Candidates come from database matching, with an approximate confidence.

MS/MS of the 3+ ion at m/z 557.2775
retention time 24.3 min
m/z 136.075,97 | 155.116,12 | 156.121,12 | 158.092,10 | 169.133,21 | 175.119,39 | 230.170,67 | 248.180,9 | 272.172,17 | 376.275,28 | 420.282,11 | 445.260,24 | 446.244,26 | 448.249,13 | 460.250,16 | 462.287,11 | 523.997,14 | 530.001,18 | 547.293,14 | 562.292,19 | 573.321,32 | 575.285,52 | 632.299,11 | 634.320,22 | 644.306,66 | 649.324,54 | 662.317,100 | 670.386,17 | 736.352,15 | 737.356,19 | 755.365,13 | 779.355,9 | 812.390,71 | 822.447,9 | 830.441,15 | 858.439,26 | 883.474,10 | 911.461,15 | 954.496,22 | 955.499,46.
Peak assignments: 662.317 -> b4 | 136.075 -> immonium Y | 812.390 -> y7 | 230.170 -> whole tag | 644.306 -> b4-H2O | 649.324 -> y6 | 575.285 -> b3 | 175.119 -> y1 | 858.439 -> b6 | 446.244 -> b2 | 634.320 -> a4 | 562.292 -> y5 | 911.461 -> y8 | 830.441 -> a6 | 547.293 -> a3 | 448.249 -> y4 | 632.299 -> y6-NH3 | 158.092 -> y1-NH3
Assignment: (+229.16)-SEESPVYSNSSVR
Confidence in the match: high
Error: -3.1 ppm
Explained intensity: 65%
From protein: Centromere protein C (CENPC, Q03188)
Taxon: Homo sapiens

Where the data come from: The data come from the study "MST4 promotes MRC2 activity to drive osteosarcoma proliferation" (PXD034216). Sample: Homo sapiens. The peptides come from proteins digested with trypsin. The peptide ions were fragmented by HCD; the mass spectrometer was Orbitrap Fusion.